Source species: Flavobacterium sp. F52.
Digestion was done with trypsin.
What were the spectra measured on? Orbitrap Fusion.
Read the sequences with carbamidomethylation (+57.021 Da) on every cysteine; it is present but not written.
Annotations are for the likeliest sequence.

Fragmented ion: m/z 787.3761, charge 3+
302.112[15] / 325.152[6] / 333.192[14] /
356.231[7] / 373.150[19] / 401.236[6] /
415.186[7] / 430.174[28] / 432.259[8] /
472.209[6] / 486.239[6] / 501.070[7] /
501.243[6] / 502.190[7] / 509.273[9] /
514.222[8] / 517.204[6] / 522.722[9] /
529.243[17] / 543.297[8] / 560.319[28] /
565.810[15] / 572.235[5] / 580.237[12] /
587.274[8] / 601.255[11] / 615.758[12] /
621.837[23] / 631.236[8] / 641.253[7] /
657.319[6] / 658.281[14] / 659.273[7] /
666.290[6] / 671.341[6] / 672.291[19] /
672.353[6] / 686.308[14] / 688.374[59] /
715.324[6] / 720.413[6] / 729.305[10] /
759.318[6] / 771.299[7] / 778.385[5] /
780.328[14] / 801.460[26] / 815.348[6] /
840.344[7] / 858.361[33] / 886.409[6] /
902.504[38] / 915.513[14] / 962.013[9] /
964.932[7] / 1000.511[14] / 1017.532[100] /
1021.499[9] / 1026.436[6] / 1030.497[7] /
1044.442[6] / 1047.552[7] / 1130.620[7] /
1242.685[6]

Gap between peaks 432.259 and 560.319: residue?
It works out to 128.060, which fits glutamine (Q) (residue mass 128.059).

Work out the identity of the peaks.
333.19  y(2) +WK
432.26  y(3) +V
560.32  y(4) +Q
688.37  y(5) +Q
801.46  y(6) +I
401.24  y(6)²⁺
902.50  y(7) +T
1017.53  y(8) +D
509.27  y(8)²⁺
1130.62  y(9) +I
565.81  y(9)²⁺
302.11  b(2) +WD
430.17  b(3) +Q
529.24  b(4) +V
658.28  b(5) +E
858.36  b(7) +EA
1044.44  b(8) +W
543.30  y(4)-NH3
671.34  y(5)-NH3
1000.51  y(8)-NH3
1021.50  y(17)-NH3²⁺
641.25  b(5)-NH3
840.34  b(7)-H2O
1026.44  b(8)-H2O
501.24  a(4)
373.15  internal-AWD
502.19  internal-EAWD

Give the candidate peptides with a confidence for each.
WDQVEEAWDAIDTIQQVWK - 0.99

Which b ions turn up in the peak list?
b2, b3, b4, b5, b7 and b8.

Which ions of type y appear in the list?
y2, y3, y4, y5, y6, y7, y8 and y9.